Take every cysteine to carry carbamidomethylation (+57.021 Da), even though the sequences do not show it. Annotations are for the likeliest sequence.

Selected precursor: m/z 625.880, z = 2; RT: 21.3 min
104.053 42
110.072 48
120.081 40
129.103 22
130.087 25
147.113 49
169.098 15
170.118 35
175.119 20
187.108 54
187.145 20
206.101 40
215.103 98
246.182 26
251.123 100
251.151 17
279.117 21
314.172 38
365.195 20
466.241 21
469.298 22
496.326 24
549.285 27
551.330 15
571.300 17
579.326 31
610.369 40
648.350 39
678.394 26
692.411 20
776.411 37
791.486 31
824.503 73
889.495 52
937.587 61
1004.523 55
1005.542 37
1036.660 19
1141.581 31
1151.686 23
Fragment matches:
* 147.113 = y1
* 246.182 = y2
* 496.326 = y4
* 610.369 = y5
* 824.503 = y6
* 937.587 = y7
* 469.298 = y7^2
* 1036.660 = y8
* 1151.686 = y9
* 215.103 = b2
* 314.172 = b3
* 129.103 = y1-18
* 130.087 = y1-17
* 187.108 = a2
* 251.151 = int HL
* 365.195 = int NHL
* 466.241 = int K[+86.0368]NH
* 579.326 = int LK[+86.0368]NH
* 110.072 = imm(H)
Match: VDVLK[+86.0368]NHLVK
Estimated probability: 90%
Theoretical neutral mass: 1249.7394 Da; Intensity explained: 50%; Backbone bonds with an ion: 8 of 9; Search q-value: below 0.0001; Protein's organism: Mus musculus; Stretches of unproven order: H7-L8

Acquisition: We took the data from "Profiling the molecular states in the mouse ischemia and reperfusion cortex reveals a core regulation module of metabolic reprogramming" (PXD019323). Taxon: Mus musculus. The protease here was trypsin. Fragmentation by HCD; spectra measured on Q Exactive Plus.